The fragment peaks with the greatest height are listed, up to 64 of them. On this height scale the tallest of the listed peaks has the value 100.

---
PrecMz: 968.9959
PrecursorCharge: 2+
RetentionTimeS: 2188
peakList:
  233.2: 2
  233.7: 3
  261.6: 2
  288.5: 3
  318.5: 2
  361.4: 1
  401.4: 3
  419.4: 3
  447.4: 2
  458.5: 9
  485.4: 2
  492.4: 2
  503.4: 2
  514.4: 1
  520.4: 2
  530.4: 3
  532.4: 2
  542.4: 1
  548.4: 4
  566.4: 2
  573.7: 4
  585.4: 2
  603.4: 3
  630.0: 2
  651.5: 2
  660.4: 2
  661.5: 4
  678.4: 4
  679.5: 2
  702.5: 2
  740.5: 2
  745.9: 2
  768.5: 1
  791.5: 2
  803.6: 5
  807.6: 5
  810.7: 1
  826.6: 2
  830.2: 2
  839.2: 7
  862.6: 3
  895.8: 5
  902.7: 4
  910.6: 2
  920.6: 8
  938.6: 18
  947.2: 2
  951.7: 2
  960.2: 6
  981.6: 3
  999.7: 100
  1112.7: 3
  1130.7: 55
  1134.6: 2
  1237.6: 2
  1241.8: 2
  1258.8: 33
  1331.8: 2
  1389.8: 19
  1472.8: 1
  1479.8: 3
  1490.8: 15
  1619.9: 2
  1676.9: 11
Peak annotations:
- 458.5: y4
- 573.7: y5 +D
- 702.5: y6 +E
- 803.6: y7 +T
- 902.7: y8 +V
- 999.7: y9 +P
- 1130.7: y10 +M
- 1258.8: y11 +K
- 1389.8: y12 +M
- 1490.8: y13 +T
- 745.9: y13(2+)
- 1676.9: y15 +GE
- 839.2: y15(2+)
- 895.8: y16(2+) +L
- 318.5: b3 +FLG
- 447.4: b4 +E
- 548.4: b5 +T
- 807.6: b7 +MK
- 938.6: b8 +M
- 1479.8: b13
- 981.6: y9-H2O
- 1112.7: y10-H2O
- 1472.8: y13-H2O
- 530.4: b5-H2O
- 661.5: b6-H2O
- 920.6: b8-H2O
- 419.4: a4
- 910.6: a8
- 960.2: p-H2O(2+)
Proposed peptide: FLGETMKMPVTEDLLGR 99%
Modifications: none
Calculated mass: 1935.9798 Da
Precursor error: -1.3 ppm
Intensity explained: 83%
Bonds covered: 13 of 16
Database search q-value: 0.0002
Precursor neutral mass: 1935.977 Da
Order taken from the database: L14-R17

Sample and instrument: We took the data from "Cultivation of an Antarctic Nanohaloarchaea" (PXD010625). Sample details: run type: fraction series; organism: Candidatus Nanohaloarchaeum antarcticus with Halorubrum lacusprofundi (enrichment co-culture); material: cells (whole cell protein extract); extract: SDS-PAGE gel slice, in-gel trypsin digest; fraction: gel slice 52-95 kDa. Peptides were produced with trypsin as the protease. Which instrument? Orbitrap Fusion Lumos. Fragment tolerance: 0.5 m/z.